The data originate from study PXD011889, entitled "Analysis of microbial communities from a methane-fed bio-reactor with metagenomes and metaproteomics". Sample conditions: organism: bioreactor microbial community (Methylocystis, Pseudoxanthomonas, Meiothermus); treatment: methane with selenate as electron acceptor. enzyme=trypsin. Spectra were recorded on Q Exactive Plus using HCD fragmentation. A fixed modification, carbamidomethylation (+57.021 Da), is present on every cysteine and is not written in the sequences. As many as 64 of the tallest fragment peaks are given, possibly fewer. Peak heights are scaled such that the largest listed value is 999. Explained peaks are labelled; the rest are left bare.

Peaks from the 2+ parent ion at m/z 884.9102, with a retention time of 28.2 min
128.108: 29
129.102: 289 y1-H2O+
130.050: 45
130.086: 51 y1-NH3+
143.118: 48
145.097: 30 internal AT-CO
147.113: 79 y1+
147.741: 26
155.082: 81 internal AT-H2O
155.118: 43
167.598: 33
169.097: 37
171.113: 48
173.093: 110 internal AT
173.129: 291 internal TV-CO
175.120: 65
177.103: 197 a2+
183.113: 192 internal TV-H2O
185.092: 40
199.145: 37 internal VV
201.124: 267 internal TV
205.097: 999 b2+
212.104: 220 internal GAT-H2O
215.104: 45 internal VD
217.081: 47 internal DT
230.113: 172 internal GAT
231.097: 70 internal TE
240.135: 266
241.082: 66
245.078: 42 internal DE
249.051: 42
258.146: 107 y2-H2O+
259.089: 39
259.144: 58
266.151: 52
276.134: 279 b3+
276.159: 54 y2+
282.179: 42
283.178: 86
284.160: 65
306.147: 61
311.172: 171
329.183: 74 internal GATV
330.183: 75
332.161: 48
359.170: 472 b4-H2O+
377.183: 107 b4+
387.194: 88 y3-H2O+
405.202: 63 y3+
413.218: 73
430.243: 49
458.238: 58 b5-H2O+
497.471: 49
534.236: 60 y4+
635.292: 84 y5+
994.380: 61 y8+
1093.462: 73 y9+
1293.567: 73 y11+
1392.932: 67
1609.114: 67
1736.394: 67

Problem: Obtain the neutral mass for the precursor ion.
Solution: The expression (m/z − 1.00728) × 2 evaluates to 1767.806 Da.

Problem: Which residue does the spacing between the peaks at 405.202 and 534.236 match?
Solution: That is a gap of 129.034, so it matches glutamate (E) (residue mass 129.043).

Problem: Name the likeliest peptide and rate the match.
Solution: FGATVTVVDEDTEEEK 0.99

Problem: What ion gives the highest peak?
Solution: The peak at m/z 205.097 is assigned to b2+, which represents the first 2 residues (FG), charge 1+.